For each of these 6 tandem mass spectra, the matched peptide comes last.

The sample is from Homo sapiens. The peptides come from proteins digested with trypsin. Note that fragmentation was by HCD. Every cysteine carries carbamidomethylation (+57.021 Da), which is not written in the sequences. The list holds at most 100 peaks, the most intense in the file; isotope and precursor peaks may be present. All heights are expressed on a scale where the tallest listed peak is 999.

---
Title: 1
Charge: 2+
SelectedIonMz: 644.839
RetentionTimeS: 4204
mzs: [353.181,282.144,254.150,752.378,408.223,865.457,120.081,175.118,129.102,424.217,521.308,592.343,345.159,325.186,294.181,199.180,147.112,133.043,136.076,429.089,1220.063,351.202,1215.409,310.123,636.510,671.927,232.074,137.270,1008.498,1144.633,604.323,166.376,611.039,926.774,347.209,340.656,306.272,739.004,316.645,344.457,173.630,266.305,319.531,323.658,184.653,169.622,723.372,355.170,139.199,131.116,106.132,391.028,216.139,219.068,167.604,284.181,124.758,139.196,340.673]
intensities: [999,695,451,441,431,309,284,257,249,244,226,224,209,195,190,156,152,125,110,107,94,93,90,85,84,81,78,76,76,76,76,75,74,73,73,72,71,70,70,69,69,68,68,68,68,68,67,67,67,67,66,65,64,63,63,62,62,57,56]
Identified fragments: 120.081 [imm F], 129.102 [y1-H2O+], 133.043 [imm C(cam)], 147.112 [y1+], 232.074 [int. CA], 254.150 [a3+], 282.144 [b3+], 294.181 [y2+], 325.186 [a4+], 345.159 [int. ALC], 351.202 [y3+], 353.181 [b4+], 408.223 [y4+], 424.217 [b5+], 521.308 [y5+], 592.343 [y6+], 752.378 [y7+], 865.457 [y8+]
Rank 1: [Gln->pyro-Glu]-QAVAALCALGGFK
Confidence in the match: 99%
Modified residues: cyclisation to pyroglutamate on the N-terminus; From protein: Probable E3 ubiquitin-protein ligase HECTD4 (HECTD4, Q9Y4D8); Observed mass: 1287.663 Da

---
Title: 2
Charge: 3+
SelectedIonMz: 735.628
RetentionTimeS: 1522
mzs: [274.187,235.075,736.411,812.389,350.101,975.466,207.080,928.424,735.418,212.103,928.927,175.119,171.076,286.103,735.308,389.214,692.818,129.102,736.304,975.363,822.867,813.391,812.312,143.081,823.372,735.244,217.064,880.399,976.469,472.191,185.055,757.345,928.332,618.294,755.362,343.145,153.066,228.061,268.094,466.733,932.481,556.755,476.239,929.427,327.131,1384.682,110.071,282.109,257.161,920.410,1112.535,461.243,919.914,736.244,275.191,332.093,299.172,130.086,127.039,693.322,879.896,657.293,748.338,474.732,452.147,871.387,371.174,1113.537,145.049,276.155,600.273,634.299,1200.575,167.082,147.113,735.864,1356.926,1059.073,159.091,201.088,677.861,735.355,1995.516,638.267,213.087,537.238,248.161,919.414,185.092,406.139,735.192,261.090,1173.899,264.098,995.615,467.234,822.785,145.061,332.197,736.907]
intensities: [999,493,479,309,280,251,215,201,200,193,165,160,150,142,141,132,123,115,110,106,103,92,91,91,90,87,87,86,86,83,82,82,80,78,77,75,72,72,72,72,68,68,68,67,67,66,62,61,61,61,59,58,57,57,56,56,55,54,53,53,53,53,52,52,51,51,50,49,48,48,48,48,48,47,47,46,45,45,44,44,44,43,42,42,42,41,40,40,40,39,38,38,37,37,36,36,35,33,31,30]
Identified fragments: 110.071 [imm H], 171.076 [b2-CH4SO+], 175.119 [y1+], 207.080 [a2+], 217.064 [b2-H2O+], 235.075 [b2+], 257.161 [y2-NH3+], 274.187 [y2+], 275.191 [y2+ M+1], 286.103 [b3-CH4SO+], 327.131 [int. DPN], 332.093 [b3-H2O+], 343.145 [int. PNM], 350.101 [b3+], 389.214 [y3+], 472.191 [int. PNME], 556.755 [y9++], 600.273 [y10++], 618.294 [y5+], 657.293 [y11++]
Rank 1: M[Oxidation]SDPNMEANSHYGHNDDVR
Confidence in the match: 99%
Modified residues: oxidation on M1; From protein: Platelet endothelial cell adhesion molecule (PECAM1, P16284); Observed mass: 2203.862 Da

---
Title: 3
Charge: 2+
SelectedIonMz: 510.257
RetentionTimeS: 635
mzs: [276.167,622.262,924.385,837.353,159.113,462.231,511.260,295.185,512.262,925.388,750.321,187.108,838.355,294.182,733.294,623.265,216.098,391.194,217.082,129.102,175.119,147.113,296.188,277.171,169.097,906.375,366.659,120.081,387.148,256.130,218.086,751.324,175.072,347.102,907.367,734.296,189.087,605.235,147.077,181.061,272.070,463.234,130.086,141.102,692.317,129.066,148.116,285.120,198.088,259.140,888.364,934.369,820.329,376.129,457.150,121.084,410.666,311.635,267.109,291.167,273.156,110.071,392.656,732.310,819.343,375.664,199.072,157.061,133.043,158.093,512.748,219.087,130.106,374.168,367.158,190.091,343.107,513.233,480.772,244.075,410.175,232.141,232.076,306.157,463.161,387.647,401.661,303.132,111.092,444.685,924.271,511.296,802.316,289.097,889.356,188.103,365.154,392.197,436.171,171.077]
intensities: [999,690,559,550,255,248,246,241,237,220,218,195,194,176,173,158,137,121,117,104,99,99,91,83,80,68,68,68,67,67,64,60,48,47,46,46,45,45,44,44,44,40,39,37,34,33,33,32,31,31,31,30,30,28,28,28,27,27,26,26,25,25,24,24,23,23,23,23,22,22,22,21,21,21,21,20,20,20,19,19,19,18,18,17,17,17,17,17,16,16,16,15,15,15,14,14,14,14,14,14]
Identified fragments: 133.043 [imm C(cam)], 158.093 [y1-NH3+], 175.119 [y1+], 259.140 [y2-NH3+], 276.167 [y2+], 277.171 [y2+ M+1], 306.157 [b5-H2O++], 311.635 [y5++], 347.102 [int. CAD], 366.659 [y6-H2O++], 367.158 [y6-H2O++ M+1], 374.168 [y3-NH3+], 375.664 [y6++], 391.194 [y3+], 392.197 [y3+ M+1], 462.231 [y4+], 463.234 [y4+ M+1], 605.235 [y5-NH3+], 622.262 [y5+], 623.265 [y5+ M+1], 732.310 [y6-H2O+], 733.294 [y6-NH3+], 734.296 [y6-NH3+ M+1], 750.321 [y6+], 751.324 [y6+ M+1]
Rank 1: LRQCADTR
Confidence in the match: 99%
Modified residues: only the fixed ones; From protein: ATP-binding cassette sub-family G member 8 (ABCG8, Q9H221); Observed mass: 1018.499 Da

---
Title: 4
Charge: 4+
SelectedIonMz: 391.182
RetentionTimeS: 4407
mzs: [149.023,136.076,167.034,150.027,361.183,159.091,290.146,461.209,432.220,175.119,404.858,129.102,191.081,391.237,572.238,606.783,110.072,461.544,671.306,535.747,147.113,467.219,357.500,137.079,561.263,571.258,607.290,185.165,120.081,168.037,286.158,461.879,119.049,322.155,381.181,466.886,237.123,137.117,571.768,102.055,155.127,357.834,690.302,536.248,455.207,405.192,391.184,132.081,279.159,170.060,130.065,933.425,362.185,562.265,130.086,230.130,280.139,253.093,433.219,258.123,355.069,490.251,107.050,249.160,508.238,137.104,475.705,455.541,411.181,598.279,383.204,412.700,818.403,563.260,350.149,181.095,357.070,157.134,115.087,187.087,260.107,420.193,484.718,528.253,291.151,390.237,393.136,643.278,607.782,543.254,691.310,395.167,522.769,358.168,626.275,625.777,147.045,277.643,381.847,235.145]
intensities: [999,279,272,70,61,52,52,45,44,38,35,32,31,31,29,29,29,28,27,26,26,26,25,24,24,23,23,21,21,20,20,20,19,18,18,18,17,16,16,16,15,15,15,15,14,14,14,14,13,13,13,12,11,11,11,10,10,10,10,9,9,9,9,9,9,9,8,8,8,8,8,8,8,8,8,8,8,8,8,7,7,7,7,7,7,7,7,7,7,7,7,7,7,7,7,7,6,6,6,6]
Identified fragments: 102.055 [imm E], 110.072 [imm H], 136.076 [imm Y], 137.079 [imm Y M+1], 159.091 [imm W], 175.119 [y1+], 181.095 [y3++], 280.139 [int. AAH], 290.146 [y2+], 291.151 [y2+ M+1], 322.155 [a2+], 350.149 [b2+], 357.500 [y9+++], 357.834 [y9+++ M+1], 358.168 [y9+++ M+2], 361.183 [y3+], 362.185 [y3+ M+1], 381.181 [y10+++], 391.184 [p++++], 395.167 [int. AAHD], 404.858 [y11+++], 405.192 [y11+++ M+1], 432.220 [y4+], 433.219 [y4+ M+1], 466.886 [y12+++], 467.219 [y8++], 535.747 [y9++], 536.248 [y9++ M+1], 543.254 [y5-H2O+], 561.263 [y5+], 562.265 [y5+ M+1], 606.783 [y11++], 607.290 [y11++ M+1], 690.302 [y6+], 691.310 [y6+ M+1], 818.403 [y7+], 933.425 [y8+]
Rank 1: YWAAHDKEEAAN[Deamidated]R
Confidence in the match: 99%
Modified residues: deamidation on N12; From protein: Contactin-1 (CNTN1, Q12860); Observed mass: 1560.699 Da

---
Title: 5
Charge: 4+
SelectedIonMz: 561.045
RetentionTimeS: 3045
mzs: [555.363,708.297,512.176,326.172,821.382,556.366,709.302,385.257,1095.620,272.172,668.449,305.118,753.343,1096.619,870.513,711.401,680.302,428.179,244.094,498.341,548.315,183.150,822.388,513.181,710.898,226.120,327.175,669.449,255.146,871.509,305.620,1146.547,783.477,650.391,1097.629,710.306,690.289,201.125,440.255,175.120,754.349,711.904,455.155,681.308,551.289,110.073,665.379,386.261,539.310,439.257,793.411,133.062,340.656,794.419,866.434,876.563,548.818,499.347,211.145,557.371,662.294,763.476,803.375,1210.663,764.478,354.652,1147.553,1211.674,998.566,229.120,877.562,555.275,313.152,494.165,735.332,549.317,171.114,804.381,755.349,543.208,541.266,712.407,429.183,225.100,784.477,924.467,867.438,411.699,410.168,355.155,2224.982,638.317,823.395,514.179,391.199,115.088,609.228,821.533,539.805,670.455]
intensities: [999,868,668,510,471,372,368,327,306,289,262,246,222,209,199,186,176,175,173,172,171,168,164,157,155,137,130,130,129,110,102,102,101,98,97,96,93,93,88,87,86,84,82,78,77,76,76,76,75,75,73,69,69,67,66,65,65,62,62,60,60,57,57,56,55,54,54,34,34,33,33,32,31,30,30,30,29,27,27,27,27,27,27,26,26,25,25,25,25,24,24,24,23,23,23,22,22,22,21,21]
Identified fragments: 110.073 [imm H], 171.114 [int. LG], 175.120 [y1+], 183.150 [int. LP-CO], 201.125 [int. LD-CO], 211.145 [int. LP], 225.100 [b2+], 226.120 [int. PQ], 229.120 [int. LD], 255.146 [y2-NH3+], 272.172 [y2+], 305.118 [b6++], 305.620 [b6++ M+1], 313.152 [int. PQS], 326.172 [int. PLD], 327.175 [int. PLD M+1], 354.652 [b7++], 355.155 [b7++ M+1], 385.257 [y3+], 386.261 [y3+ M+1], 428.179 [int. DPQS], 429.183 [int. DPQS M+1], 439.257 [int. LPLD], 455.155 [b4+], 494.165 [b5-H2O+], 498.341 [y4+], 499.347 [y4+ M+1], 512.176 [b5+], 513.181 [b5+ M+1], 514.179 [b5+ M+2], 539.310 [y10-H2O++], 539.805 [y10-NH3++], 541.266 [int. PQSDL], 548.315 [y10++], 548.818 [y10++ M+1], 549.317 [y10++ M+2], 551.289 [int. PLDPQ], 555.363 [y5+], 556.366 [y5+ M+1], 557.371 [y5+ M+2], 609.228 [b6+], 638.317 [int. PLDPQS], 668.449 [y6+], 669.449 [y6+ M+1], 670.455 [y6+ M+2], 680.302 [a7+], 681.308 [a7+ M+1], 690.289 [b7-H2O+], 708.297 [b7+], 709.302 [b7+ M+1], 710.306 [b7+ M+2], 710.898 [y13++], 711.401 [y13++ M+1], 711.904 [y13++ M+2], 712.407 [y13++ M+3], 783.477 [y7+], 784.477 [y7+ M+1], 803.375 [b8-H2O+], 804.381 [b8-H2O+ M+1], 821.382 [b8+], 822.388 [b8+ M+1], 823.395 [b8+ M+2], 870.513 [y8+], 871.509 [y8+ M+1], 998.566 [y9+], 1095.620 [y10+], 1096.619 [y10+ M+1], 1097.629 [y10+ M+2], 1146.547 [b11+], 1147.553 [b11+ M+1]
Rank 1: HSDDGPVLPLDPQSDLGIIPR
Confidence in the match: 99%
Modified residues: none; From protein: Kinesin-like protein KIF25 (KIF25, Q9UIL4); Observed mass: 2240.151 Da

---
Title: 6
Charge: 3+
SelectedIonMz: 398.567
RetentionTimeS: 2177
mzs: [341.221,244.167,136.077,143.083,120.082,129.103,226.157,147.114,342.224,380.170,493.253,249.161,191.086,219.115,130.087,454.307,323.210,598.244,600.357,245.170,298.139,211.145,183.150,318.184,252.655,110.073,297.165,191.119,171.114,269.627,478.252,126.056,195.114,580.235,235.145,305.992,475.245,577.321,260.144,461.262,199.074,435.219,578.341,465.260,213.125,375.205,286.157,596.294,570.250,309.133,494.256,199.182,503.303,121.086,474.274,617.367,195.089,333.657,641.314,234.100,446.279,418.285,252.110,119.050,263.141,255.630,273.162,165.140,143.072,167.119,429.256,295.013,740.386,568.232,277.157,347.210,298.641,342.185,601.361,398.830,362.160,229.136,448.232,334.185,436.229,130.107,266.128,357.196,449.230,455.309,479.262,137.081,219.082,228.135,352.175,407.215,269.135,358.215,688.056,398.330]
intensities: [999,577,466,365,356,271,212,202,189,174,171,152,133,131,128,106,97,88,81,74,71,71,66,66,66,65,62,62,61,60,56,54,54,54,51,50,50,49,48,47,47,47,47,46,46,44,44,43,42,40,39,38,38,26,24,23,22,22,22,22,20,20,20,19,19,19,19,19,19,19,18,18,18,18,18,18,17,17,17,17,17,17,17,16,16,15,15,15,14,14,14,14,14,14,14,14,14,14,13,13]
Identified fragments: 120.082 [imm F], 121.086 [imm F M+1], 129.103 [y1-H2O+], 130.087 [y1-NH3+], 130.107 [y1-H2O+ M+1], 136.077 [imm Y], 137.081 [imm Y M+1], 147.114 [y1+], 167.119 [int. PP-CO], 171.114 [y3++], 183.150 [int. LP-CO], 191.119 [int. FA-CO], 195.114 [int. PP], 211.145 [int. LP], 219.115 [int. FA], 226.157 [y2-H2O+], 235.145 [int. VY-CO], 244.167 [y2+], 245.170 [y2+ M+1], 249.161 [int. YL-CO], 260.144 [b2+], 263.141 [int. VY], 277.157 [int. YL], 318.184 [int. FAV], 323.210 [y3-H2O+], 341.221 [y3+], 342.224 [y3+ M+1], 347.210 [int. KFA], 407.215 [b3+], 446.279 [int. KFAV], 454.307 [y4+], 455.309 [y4+ M+1], 478.252 [b4+], 577.321 [b5+], 617.367 [y5+], 740.386 [b6+]
Rank 1: MKFAVYLPPK
Confidence in the match: 99%
Modified residues: none; From protein: S-formylglutathione hydrolase (ESD, P10768); Observed mass: 1192.679 Da